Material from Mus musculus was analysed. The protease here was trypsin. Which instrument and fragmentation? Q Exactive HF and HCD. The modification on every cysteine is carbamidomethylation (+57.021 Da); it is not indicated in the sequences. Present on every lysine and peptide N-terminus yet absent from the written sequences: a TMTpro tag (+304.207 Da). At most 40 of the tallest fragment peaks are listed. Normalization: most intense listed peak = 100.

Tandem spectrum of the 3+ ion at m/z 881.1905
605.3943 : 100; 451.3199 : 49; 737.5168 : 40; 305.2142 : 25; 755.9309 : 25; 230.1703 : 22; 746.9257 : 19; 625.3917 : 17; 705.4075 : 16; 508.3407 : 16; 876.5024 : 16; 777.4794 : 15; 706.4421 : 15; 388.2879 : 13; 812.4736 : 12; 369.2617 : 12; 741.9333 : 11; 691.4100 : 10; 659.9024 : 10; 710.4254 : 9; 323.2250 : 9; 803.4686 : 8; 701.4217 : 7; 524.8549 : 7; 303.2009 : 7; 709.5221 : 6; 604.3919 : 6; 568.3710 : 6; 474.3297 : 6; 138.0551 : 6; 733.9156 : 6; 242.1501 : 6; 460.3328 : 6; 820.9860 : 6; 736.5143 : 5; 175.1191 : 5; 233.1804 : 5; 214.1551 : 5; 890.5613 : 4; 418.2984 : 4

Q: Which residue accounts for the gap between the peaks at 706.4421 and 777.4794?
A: The peaks are 71.0373 apart, matching alanine (A) with residue mass 71.0371.

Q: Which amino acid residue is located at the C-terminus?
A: K, that is, lysine.

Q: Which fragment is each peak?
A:
451.32  y1 +K
508.34  y2 +G
605.39  y3 +P
303.20  y3^2
706.44  y4 +T
777.48  y5 +A
890.56  y6 +I
737.52  b1 +K
369.26  b1^2
474.33  b3^2 +PL
524.85  b4^2 +T
568.37  b5^2 +S
625.39  b6^2 +N
705.41  b7^2 +C
755.93  b8^2 +T
812.47  b9^2 +I
876.50  b10^2 +Q
746.93  b8-H2O^2
803.47  b9-H2O^2
709.52  a1
214.16  IQ-CO internal
242.15  IQ internal
305.21  intact tag

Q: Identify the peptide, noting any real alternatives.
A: KPLTSNCTIQIATPGK (confidence 99%)

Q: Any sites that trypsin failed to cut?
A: It has none.

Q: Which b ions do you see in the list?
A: b1, b3, b4, b5, b6, b7, b8, b9 and b10.